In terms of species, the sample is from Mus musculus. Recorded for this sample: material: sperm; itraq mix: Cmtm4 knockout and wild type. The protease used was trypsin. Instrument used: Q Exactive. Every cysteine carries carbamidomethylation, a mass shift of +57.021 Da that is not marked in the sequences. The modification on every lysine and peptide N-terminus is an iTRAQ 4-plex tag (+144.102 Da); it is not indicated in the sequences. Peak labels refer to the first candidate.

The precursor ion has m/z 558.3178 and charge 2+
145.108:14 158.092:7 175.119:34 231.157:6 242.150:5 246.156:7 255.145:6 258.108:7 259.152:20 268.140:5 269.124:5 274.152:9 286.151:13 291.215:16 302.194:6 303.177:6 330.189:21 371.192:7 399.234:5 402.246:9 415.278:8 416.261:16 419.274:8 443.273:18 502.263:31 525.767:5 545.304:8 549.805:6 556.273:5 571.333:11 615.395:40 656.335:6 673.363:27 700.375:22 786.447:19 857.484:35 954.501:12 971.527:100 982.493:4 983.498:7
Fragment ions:
y7 857.484
y1 175.119
y5 673.363
b5 700.375
b2 330.189
b1 259.152
y6 786.447
b3 443.273
y3 416.261
cleaved tag 145.108
y2-17 286.151
b4 571.333
y4 545.304
a3 415.278
y1-17 158.092
internal IQE 371.192
internal QE 258.108
precursor-17^2+ 549.805
a2 302.194
a1 231.157
y5-17 656.335
y2 303.177
internal IQ 242.150
y3-17 399.234
Possible peptides:
* NAIQEIQR, very high
Calculated mass: 1114.6217 Da | Intensity explained: 55% | Order not fixed by the main ion series: none